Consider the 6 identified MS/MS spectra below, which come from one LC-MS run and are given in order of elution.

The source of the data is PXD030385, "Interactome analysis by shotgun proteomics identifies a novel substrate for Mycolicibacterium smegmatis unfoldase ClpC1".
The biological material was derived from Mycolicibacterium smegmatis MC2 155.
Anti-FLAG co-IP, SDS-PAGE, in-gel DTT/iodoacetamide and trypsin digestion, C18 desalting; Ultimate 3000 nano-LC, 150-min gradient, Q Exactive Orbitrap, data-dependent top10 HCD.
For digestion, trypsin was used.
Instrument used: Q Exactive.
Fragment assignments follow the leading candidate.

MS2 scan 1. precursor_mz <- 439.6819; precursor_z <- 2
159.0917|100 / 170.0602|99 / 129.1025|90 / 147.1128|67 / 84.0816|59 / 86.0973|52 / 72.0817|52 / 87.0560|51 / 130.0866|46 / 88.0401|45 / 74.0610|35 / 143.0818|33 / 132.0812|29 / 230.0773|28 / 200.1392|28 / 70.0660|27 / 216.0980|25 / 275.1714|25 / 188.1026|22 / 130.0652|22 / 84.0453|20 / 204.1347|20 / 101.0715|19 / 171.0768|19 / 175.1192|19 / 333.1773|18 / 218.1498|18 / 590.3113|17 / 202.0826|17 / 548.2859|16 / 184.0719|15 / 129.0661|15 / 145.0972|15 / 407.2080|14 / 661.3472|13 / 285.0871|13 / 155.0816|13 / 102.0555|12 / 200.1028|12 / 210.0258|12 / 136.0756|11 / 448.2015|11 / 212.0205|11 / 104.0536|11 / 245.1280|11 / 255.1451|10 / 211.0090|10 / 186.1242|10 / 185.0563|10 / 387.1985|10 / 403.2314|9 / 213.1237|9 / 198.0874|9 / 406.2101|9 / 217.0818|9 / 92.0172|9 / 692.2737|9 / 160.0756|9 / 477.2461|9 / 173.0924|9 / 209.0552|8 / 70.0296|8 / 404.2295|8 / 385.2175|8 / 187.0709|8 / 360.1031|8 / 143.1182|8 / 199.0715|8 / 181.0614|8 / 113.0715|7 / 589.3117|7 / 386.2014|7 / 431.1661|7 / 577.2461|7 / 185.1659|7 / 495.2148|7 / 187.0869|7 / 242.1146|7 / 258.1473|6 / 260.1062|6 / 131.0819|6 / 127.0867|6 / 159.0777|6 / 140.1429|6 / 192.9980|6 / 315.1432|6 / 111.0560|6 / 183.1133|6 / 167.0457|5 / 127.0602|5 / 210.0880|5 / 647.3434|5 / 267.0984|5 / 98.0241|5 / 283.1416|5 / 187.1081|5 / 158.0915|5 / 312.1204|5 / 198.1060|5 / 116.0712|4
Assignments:
  147.1128 y1 +K
  333.1773 y3 +GE
  448.2015 y4 +D
  577.2461 y5 +E
  692.2737 y6 +D
  129.1025 y1-H2O
  130.0866 y1-NH3
  258.1473 y2-H2O
  431.1661 precursor-NH3++
  84.0453 imm. E-H2O
  84.0816 imm. K-NH3
  88.0401 imm. D
  102.0555 imm. E
  159.0917 imm. W
Best hit: WDEDGEK
Estimated probability: 99%
Mass error: +4.4 ppm | Matched intensity: 29% | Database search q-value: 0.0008 | Species: Mycolicibacterium smegmatis | Observed mass: 877.349 Da | Residues whose order the peaks leave open: G5-E6

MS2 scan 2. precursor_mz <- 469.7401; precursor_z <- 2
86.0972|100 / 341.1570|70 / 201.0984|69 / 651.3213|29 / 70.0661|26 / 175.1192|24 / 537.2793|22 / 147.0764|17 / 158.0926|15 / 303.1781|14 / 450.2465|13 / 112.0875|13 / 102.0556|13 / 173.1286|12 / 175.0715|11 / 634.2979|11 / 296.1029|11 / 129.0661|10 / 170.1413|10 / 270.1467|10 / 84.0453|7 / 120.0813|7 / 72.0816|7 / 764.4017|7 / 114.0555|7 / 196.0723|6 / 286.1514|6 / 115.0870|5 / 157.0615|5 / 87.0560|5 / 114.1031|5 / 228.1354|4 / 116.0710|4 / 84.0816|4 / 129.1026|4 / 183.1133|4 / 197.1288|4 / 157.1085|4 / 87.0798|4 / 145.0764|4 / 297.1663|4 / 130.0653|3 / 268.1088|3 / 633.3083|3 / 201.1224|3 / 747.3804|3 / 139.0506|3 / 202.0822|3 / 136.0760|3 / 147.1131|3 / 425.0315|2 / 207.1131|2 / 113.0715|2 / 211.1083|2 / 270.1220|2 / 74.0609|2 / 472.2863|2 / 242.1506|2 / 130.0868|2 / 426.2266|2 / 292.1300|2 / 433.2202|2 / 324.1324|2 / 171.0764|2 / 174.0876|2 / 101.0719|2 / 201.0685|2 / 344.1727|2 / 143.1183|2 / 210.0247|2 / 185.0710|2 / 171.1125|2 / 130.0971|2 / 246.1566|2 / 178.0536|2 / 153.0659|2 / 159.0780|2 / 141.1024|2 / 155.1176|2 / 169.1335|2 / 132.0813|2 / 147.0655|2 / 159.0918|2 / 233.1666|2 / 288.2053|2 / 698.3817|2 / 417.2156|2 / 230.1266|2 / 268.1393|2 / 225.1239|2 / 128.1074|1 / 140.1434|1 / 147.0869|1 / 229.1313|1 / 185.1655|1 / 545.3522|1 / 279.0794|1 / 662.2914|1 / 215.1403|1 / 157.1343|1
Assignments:
  175.1192 y1 +R
  246.1566 y2 +A
  303.1781 y3 +G
  450.2465 y4 +F
  537.2793 y5 +S
  651.3213 y6 +N
  764.4017 y7 +L
  426.2266 y8++ +S
  175.0715 b2 +SS
  157.1085 y1-H2O
  158.0926 y1-NH3
  229.1313 y2-NH3
  286.1514 y3-NH3
  433.2202 y4-NH3
  633.3083 y6-H2O
  634.2979 y6-NH3
  747.3804 y7-NH3
  417.2156 y8-H2O++
  157.0615 b2-H2O
  270.1467 b3-H2O
  147.0764 a2
  101.0719 internal GA-CO
  129.0661 internal GA
  173.1286 internal SL-CO
  174.0876 internal NS-CO
  183.1133 internal SL-H2O
  201.1224 internal SL
  202.0822 internal NS
  228.1354 internal LN
  292.1300 internal SFG
  86.0972 imm. L/I
  87.0560 imm. N
  112.0875 imm. R-NH3
  120.0813 imm. F
Best hit: SSLNSFGAR
Estimated probability: 99%
Mass error: +4.2 ppm | Matched intensity: 51% | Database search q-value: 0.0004 | Species: Mycolicibacterium smegmatis | Observed mass: 937.466 Da | Residues whose order the peaks leave open: none

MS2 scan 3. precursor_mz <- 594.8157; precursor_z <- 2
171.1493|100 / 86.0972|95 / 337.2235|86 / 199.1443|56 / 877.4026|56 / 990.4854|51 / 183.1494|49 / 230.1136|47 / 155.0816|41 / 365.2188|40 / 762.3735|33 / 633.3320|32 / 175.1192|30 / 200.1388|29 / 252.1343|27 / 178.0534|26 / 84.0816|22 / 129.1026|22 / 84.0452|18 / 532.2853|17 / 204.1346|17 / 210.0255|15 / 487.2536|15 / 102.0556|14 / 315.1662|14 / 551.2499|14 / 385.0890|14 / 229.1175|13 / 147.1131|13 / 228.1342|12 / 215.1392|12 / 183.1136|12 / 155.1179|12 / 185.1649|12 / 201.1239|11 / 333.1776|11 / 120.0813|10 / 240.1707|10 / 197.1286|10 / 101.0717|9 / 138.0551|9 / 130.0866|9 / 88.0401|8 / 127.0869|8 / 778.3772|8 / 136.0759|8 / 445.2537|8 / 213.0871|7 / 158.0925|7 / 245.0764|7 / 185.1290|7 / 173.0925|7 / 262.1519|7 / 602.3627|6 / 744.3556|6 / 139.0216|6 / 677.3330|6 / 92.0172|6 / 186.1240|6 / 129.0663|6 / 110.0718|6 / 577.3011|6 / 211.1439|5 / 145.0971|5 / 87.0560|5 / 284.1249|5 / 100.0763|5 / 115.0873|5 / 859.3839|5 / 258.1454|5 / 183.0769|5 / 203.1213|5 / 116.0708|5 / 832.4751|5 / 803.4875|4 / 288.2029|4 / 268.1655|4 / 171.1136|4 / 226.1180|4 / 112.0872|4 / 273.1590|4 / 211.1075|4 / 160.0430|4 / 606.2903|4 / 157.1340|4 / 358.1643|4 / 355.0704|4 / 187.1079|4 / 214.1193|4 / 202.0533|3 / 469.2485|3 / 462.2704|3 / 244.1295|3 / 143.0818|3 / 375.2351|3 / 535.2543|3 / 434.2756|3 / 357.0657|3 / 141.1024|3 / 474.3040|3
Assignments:
  175.1192 y1 +R
  445.2537 y4 +GNV
  532.2853 y5 +S
  633.3320 y6 +T
  762.3735 y7 +E
  877.4026 y8 +D
  990.4854 y9 +I
  199.1443 b2 +VV
  158.0925 y1-NH3
  859.3839 y8-H2O
  171.1493 a2
  358.1643 internal IDE
  84.0452 imm. E-H2O
  86.0972 imm. L/I
  87.0560 imm. N
  88.0401 imm. D
  102.0556 imm. E
  112.0872 imm. R-NH3
Best hit: VVIDETSGNVR
Estimated probability: 99%
Mass error: +1.9 ppm | Matched intensity: 38% | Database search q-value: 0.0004 | Species: Mycolicibacterium smegmatis | Observed mass: 1187.617 Da | Residues whose order the peaks leave open: G8-V10

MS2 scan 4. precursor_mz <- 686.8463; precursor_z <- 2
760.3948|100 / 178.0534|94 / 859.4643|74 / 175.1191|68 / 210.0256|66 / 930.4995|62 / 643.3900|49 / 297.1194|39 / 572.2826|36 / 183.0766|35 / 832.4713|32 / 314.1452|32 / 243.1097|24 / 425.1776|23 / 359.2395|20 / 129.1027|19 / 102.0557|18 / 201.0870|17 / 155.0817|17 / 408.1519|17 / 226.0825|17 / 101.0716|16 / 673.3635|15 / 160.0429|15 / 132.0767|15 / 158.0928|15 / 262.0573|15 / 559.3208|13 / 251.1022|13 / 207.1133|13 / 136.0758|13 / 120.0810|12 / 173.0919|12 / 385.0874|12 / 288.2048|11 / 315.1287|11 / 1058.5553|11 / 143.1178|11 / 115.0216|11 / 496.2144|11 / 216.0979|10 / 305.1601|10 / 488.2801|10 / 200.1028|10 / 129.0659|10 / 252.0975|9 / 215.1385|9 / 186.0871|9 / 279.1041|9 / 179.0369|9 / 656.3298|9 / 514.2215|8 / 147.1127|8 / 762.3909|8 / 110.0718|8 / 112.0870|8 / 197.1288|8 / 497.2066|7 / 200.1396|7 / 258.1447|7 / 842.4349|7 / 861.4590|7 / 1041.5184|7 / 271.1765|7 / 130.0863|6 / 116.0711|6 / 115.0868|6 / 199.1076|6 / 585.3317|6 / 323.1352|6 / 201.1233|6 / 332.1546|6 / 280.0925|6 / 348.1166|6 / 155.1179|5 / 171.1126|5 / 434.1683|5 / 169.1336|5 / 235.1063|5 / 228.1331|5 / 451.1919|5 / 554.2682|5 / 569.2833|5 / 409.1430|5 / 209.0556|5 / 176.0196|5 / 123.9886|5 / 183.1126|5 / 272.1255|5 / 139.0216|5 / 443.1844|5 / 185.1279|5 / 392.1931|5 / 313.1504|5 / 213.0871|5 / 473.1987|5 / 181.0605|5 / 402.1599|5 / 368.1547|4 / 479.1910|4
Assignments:
  175.1191 y1 +R
  288.2048 y2 +I
  359.2395 y3 +A
  488.2801 y4 +E
  559.3208 y5 +A
  673.3635 y6 +N
  760.3948 y7 +S
  859.4643 y8 +V
  930.4995 y9 +A
  1058.5553 y10 +Q
  201.0870 b2 +EA
  315.1287 b3 +N
  443.1844 b4 +Q
  514.2215 b5 +A
  158.0928 y1-NH3
  271.1765 y2-NH3
  656.3298 y6-NH3
  842.4349 y8-NH3
  1041.5184 y10-NH3
  183.0766 b2-H2O
  297.1194 b3-H2O
  425.1776 b4-H2O
  496.2144 b5-H2O
  102.0557 a1
  173.0919 a2
  143.1178 internal AV-CO
  171.1126 internal AV
  185.1279 internal AI
  186.0871 internal AN
  200.1028 internal QA
  243.1097 internal NQ
  258.1447 internal AVS
  272.1255 internal AEA
  314.1452 internal ANQ
  402.1599 internal SNAE
  101.0716 imm. Q
  112.0870 imm. R-NH3
Best hit: EANQAVSNAEAIR
Estimated probability: 99%
Mass error: +2.8 ppm | Matched intensity: 50% | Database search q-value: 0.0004 | Species: Mycolicibacterium smegmatis | Observed mass: 1371.678 Da | Residues whose order the peaks leave open: E1-A2

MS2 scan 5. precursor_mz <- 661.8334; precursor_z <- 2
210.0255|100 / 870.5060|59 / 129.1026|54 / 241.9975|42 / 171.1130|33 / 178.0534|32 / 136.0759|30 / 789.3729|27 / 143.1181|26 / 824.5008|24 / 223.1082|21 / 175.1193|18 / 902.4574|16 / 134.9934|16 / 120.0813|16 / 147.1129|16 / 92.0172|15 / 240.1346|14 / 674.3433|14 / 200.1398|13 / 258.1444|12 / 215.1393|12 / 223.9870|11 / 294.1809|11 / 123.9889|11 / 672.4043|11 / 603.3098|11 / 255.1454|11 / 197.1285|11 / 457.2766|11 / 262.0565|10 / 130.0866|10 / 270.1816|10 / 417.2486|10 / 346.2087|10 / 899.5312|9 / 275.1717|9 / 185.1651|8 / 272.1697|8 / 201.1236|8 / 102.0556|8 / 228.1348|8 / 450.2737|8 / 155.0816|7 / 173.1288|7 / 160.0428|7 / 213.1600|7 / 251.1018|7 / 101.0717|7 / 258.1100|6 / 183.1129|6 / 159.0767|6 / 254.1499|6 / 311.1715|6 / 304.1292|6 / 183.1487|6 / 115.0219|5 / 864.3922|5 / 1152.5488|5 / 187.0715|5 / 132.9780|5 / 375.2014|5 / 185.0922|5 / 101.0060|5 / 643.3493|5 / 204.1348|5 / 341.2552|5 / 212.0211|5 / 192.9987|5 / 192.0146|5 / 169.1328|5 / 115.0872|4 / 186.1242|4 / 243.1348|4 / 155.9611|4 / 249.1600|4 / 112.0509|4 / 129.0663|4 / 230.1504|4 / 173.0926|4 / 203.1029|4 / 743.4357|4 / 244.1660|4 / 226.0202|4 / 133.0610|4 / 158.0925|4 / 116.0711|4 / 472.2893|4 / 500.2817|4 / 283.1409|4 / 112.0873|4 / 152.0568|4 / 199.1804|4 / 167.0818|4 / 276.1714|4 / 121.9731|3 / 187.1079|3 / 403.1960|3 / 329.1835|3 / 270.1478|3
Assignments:
  147.1129 y1 +K
  275.1717 y3 +GA
  346.2087 y4 +A
  417.2486 y5 +A
  603.3098 y7 +GE
  674.3433 y8 +A
  789.3729 y9 +D
  902.4574 y10 +I
  1152.5488 y12 +SY
  171.1130 b2 +VA
  258.1444 b3 +S
  129.1026 y1-H2O
  130.0866 y1-NH3
  200.1398 y2-H2O
  201.1236 y2-NH3
  329.1835 y4-NH3
  240.1346 b3-H2O
  403.1960 b4-H2O
  143.1181 a2
  230.1504 a3
  258.1100 internal AGE
  102.0556 imm. E
  136.0759 imm. Y
Best hit: VASYIDAGEAAGAK
Estimated probability: 99%
Mass error: +0.6 ppm | Matched intensity: 31% | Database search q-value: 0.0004 | Species: Mycolicibacterium smegmatis | Observed mass: 1321.652 Da | Residues whose order the peaks leave open: V1-A2, G8-E9, G12-A13

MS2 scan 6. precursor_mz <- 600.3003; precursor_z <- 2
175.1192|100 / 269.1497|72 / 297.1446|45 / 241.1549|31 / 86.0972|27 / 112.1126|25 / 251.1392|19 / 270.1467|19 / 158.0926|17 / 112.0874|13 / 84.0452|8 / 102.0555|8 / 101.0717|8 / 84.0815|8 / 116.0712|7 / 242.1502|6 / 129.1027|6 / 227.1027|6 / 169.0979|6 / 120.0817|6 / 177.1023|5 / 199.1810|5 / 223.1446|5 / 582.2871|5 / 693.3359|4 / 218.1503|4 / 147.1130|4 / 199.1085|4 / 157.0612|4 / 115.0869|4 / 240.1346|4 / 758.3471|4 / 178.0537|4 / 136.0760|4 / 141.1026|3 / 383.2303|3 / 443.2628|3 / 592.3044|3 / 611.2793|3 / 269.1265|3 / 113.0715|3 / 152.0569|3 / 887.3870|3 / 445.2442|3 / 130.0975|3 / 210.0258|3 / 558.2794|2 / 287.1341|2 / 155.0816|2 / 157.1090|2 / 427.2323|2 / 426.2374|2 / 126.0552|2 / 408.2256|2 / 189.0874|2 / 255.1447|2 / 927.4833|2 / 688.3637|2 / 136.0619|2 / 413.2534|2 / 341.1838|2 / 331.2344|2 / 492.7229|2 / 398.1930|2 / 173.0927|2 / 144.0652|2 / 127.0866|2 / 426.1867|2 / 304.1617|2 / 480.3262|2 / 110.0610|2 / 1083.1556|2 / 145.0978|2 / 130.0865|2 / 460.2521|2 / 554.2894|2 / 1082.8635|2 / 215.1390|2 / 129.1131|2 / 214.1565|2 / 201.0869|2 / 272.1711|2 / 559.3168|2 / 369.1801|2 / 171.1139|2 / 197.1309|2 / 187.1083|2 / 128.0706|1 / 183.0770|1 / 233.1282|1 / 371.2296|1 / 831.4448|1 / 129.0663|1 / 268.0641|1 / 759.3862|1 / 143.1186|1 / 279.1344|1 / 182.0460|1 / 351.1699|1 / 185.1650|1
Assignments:
  175.1192 y1 +R
  272.1711 y2 +P
  460.2521 y4 +ST
  559.3168 y5 +V
  688.3637 y6 +E
  759.3862 y7 +A
  927.4833 y9 +PA
  144.0652 b1 +[Acetyl]-T
  157.1090 y1-H2O
  158.0926 y1-NH3
  255.1447 y2-NH3
  116.0712 a1
  240.1346 internal PAA
  84.0452 imm. E-H2O
  102.0555 imm. E
  112.0874 imm. R-NH3
  129.1131 imm. R
Best hit: [Acetyl]-TEPAAEVSTPR
Estimated probability: 99%
Mass error: +2.6 ppm | Matched intensity: 28% | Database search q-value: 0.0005 | Species: Mycolicibacterium smegmatis | Observed mass: 1198.586 Da | Residues whose order the peaks leave open: P3-A4, S8-T9